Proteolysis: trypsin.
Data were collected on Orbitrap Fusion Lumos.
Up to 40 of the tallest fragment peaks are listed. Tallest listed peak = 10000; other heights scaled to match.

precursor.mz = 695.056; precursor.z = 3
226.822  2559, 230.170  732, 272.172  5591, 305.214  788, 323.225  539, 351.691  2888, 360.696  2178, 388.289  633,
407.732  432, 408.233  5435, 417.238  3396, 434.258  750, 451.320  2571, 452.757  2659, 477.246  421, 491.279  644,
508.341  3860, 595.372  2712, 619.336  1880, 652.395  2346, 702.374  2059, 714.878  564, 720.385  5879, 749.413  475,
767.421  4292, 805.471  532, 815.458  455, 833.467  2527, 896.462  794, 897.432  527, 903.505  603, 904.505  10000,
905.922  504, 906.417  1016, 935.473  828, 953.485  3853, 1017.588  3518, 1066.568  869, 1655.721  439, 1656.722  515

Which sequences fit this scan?
[TMTpro]-EGQTLAIIGEN[Deamidated]GSGK[TMTpro]
Chance of being right: 0.99
Other possibilities: none in contention

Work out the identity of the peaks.
305.214 is cleaved tag | 434.258 is b1 | 451.320 is y1 | 477.246 is y7^2+ | 491.279 is b2 | 508.341 is y2 | 595.372 is y3 | 619.336 is b3 | 652.395 is y4 | 702.374 is b4-H2O | 720.385 is b4 | 749.413 is y5-H2O | 767.421 is y5 | 805.471 is a5 | 815.458 is b5-H2O | 833.467 is b5 | 896.462 is y6 | 904.505 is b6 | 935.473 is y7-H2O | 953.485 is y7 | 1017.588 is b7 | 1066.568 is y8

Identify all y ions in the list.
y1, y2, y3, y4, y5, y6, y7 and y8.